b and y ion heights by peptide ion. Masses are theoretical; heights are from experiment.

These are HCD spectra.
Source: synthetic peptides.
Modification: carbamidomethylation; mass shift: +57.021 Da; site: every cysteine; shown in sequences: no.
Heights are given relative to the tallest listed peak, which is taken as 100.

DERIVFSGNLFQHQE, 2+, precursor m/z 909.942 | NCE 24
1. 148.060 (1) = y1
2. 245.077 (2) = b2
3. 276.119 (13) = y2
4. 401.178 (5) = b3
5. 413.178 (49) = y3
6. 514.262 (2) = b4
7. 541.237 (13) = y4
8. 566.293 (2) = b10++
9. 613.330 (12) = b5
10. 639.828 (2) = b11++
11. 688.305 (10) = y5
12. 703.857 (4) = b12++
13. 760.399 (10) = b6
14. 772.386 (44) = b13++
15. 787.907 (12) = y13++
16. 801.389 (4) = y6
17. 836.416 (96) = b14++
18. 847.431 (6) = b7
19. 852.429 (100) = y14++
20. 904.452 (2) = b8
21. 972.453 (5) = y8
22. 1018.495 (5) = b9
23. 1059.485 (7) = y9
24. 1131.579 (11) = b10
25. 1206.554 (7) = y10
26. 1278.648 (12) = b11
27. 1305.622 (2) = y11
28. 1406.706 (13) = b12

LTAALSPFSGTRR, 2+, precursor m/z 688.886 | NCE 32
1. 175.119 (100) = y1
2. 215.139 (39) = b2
3. 286.176 (39) = b3
4. 357.213 (90) = b4
5. 410.725 (33) = y7++
6. 454.241 (47) = y8++
7. 470.297 (17) = b5
8. 489.289 (9) = y4
9. 510.783 (28) = y9++
10. 546.301 (31) = y10++
11. 557.329 (11) = b6
12. 576.321 (12) = y5
13. 581.820 (45) = y11++
14. 632.344 (46) = y12++
15. 820.442 (78) = y7
16. 907.474 (53) = y8
17. 1020.559 (26) = y9
18. 1091.596 (16) = y10
19. 1162.633 (12) = y11
20. 1202.653 (23) = b12

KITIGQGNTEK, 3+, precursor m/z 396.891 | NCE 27
1. 147.113 (15) = y1
2. 242.186 (14) = b2
3. 257.173 (3) = b5++
4. 276.155 (9) = y2
5. 338.667 (1) = y6++
6. 343.234 (44) = b3
7. 377.203 (18) = y3
8. 456.318 (27) = b4
9. 491.246 (12) = y4
10. 513.340 (21) = b5
11. 548.267 (100) = y5
12. 641.398 (1) = b6
13. 676.326 (10) = y6
14. 698.420 (1) = b7
15. 733.348 (16) = y7

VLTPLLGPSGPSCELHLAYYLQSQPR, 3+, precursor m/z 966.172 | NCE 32
1. 175.119 (1) = y1
2. 213.160 (35) = b2
3. 272.172 (11) = y2
4. 314.207 (15) = b3
5. 400.230 (4) = y3
6. 411.260 (2) = b4
7. 487.262 (9) = y4
8. 524.344 (9) = b5
9. 615.321 (11) = y5
10. 637.428 (5) = b6
11. 688.359 (6) = y11++
12. 694.450 (2) = b7
13. 728.405 (12) = y6
14. 744.902 (1) = y12++
15. 889.438 (6) = y14++
16. 891.468 (17) = y7
17. 981.481 (12) = y16++
18. 1009.991 (21) = y17++
19. 1053.507 (10) = y18++
20. 1054.532 (31) = y8
21. 1102.034 (62) = y19++
22. 1125.569 (43) = y9
23. 1130.544 (100) = y20++
24. 1187.086 (38) = y21++
25. 1238.653 (26) = y10
26. 1243.628 (6) = y22++
27. 1292.155 (25) = y23++
28. 1342.679 (2) = y24++
29. 1375.712 (17) = y11
30. 1488.796 (5) = y12
31. 1617.838 (2) = y13
32. 1777.869 (1) = y14

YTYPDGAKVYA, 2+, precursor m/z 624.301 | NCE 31
1. 253.118 (21) = y2
2. 265.118 (48) = b2
3. 352.187 (10) = y3
4. 410.714 (71) = y8++
5. 428.182 (1) = b3
6. 480.282 (12) = y4
7. 492.245 (28) = y9++
8. 608.340 (18) = y6
9. 723.367 (19) = y7
10. 768.320 (2) = b7
11. 820.420 (100) = y8
12. 896.415 (2) = b8
13. 983.483 (25) = y9
14. 995.483 (11) = b9
15. 1084.531 (5) = y10

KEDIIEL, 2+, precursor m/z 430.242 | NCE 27
1. 132.102 (100) = y1
2. 258.145 (11) = b2
3. 261.145 (8) = y2
4. 373.172 (12) = b3
5. 374.229 (6) = y3
6. 486.256 (70) = b4
7. 599.340 (68) = b5
8. 728.383 (60) = b6

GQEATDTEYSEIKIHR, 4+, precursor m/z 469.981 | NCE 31
1. 175.119 (33) = y1
2. 186.087 (35) = b2
3. 277.182 (7) = y4++
4. 312.178 (22) = y2
5. 315.130 (13) = b3
6. 333.724 (19) = y5++
7. 386.167 (4) = b4
8. 398.245 (8) = y6++
9. 425.262 (33) = y3
10. 441.761 (60) = y7++
11. 523.293 (100) = y8++
12. 553.357 (41) = y4
13. 587.814 (38) = y9++
14. 602.242 (3) = b6
15. 638.338 (21) = y10++
16. 666.441 (24) = y5
17. 695.852 (15) = y11++
18. 746.376 (7) = y12++
19. 795.484 (15) = y6
20. 882.516 (26) = y7
21. 1045.579 (10) = y8

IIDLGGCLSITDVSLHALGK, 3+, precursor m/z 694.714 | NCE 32
1. 147.113 (8) = y1
2. 204.134 (22) = y2
3. 227.175 (50) = b2
4. 317.218 (13) = y3
5. 342.202 (84) = b3
6. 388.255 (18) = y4
7. 525.314 (21) = y5
8. 577.332 (12) = y11++
9. 620.848 (11) = y12++
10. 725.430 (35) = y7
11. 785.917 (17) = y15++
12. 814.427 (11) = y16++
13. 824.499 (12) = y8
14. 870.969 (15) = y17++
15. 928.483 (32) = y18++
16. 929.476 (17) = b9
17. 939.526 (25) = y9
18. 985.025 (11) = y19++
19. 1040.573 (100) = y10
20. 1153.658 (33) = y11
21. 1240.690 (61) = y12
22. 1353.774 (18) = y13

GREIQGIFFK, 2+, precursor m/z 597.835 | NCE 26
1. 147.113 (45) = y1
2. 214.130 (3) = b2
3. 294.181 (64) = y2
4. 377.714 (9) = b7++
5. 441.250 (50) = y3
6. 451.248 (16) = b8++
7. 456.257 (5) = b4
8. 524.782 (5) = b9++
9. 584.315 (13) = b5
10. 611.355 (11) = y5
11. 641.337 (12) = b6
12. 739.414 (6) = y6
13. 754.421 (74) = b7
14. 852.498 (5) = y7
15. 901.489 (100) = b8
16. 981.540 (8) = y8
17. 1048.557 (58) = b9

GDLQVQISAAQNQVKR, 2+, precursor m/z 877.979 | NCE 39
1. 173.056 (5) = b2
2. 175.119 (42) = y1
3. 286.140 (46) = b3
4. 303.214 (10) = y2
5. 402.282 (8) = y3
6. 414.198 (21) = b4
7. 501.278 (2) = y9++
8. 513.267 (14) = b5
9. 530.341 (7) = y4
10. 641.325 (2) = b6
11. 644.384 (12) = y5
12. 754.409 (2) = b7
13. 772.442 (14) = y6
14. 843.480 (26) = y7
15. 914.517 (28) = y8
16. 1001.549 (100) = y9
17. 1114.633 (54) = y10
18. 1242.691 (58) = y11
19. 1341.760 (29) = y12
20. 1469.818 (2) = y13

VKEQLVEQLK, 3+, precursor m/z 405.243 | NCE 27
1. 147.113 (14) = y1
2. 228.171 (6) = b2
3. 243.140 (3) = b4++
4. 260.197 (20) = y2
5. 299.682 (5) = b5++
6. 308.687 (5) = y5++
7. 357.213 (2) = b3
8. 388.255 (11) = y3
9. 485.272 (20) = b4
10. 517.298 (100) = y4
11. 557.827 (44) = y9++
12. 598.356 (34) = b5
13. 616.366 (60) = y5
14. 697.424 (2) = b6
15. 729.451 (7) = y6
16. 857.509 (3) = y7
17. 986.552 (4) = y8

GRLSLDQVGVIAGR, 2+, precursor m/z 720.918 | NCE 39
1. 175.119 (61) = y1
2. 214.130 (34) = b2
3. 232.140 (18) = y2
4. 303.178 (25) = y3
5. 327.214 (5) = b3
6. 385.711 (7) = b7++
7. 414.246 (6) = b4
8. 416.262 (22) = y4
9. 435.246 (5) = b8++
10. 463.756 (11) = b9++
11. 513.291 (3) = b10++
12. 515.330 (6) = y5
13. 527.330 (7) = b5
14. 572.352 (49) = y6
15. 614.356 (1) = y12++
16. 642.357 (100) = b6
17. 671.420 (24) = y7
18. 692.407 (4) = y13++
19. 770.416 (27) = b7
20. 799.478 (82) = y8
21. 869.484 (7) = b8
22. 914.505 (37) = y9
23. 926.505 (40) = b9
24. 1025.574 (28) = b10
25. 1027.589 (16) = y10
26. 1114.621 (30) = y11
27. 1138.658 (6) = b11
28. 1209.695 (5) = b12
29. 1227.706 (21) = y12
30. 1266.716 (6) = b13

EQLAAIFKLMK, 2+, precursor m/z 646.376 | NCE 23
1. 147.113 (29) = y1
2. 258.108 (95) = b2
3. 278.153 (20) = y2
4. 371.193 (46) = b3
5. 391.237 (15) = y3
6. 425.765 (2) = y7++
7. 442.230 (23) = b4
8. 461.283 (9) = y8++
9. 507.803 (2) = b9++
10. 513.267 (20) = b5
11. 517.825 (30) = y9++
12. 519.332 (15) = y4
13. 581.854 (28) = y10++
14. 626.351 (13) = b6
15. 666.401 (53) = y5
16. 773.419 (6) = b7
17. 779.485 (50) = y6
18. 850.522 (76) = y7
19. 901.514 (4) = b8
20. 921.559 (100) = y8
21. 1014.598 (13) = b9
22. 1034.643 (89) = y9
23. 1145.639 (20) = b10

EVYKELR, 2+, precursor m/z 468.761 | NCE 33
1. 175.119 (29) = y1
2. 229.118 (15) = b2
3. 273.174 (7) = y4++
4. 288.203 (43) = y2
5. 354.706 (29) = y5++
6. 404.240 (8) = y6++
7. 417.246 (51) = y3
8. 545.341 (61) = y4
9. 649.319 (2) = b5
10. 708.404 (100) = y5
11. 807.472 (3) = y6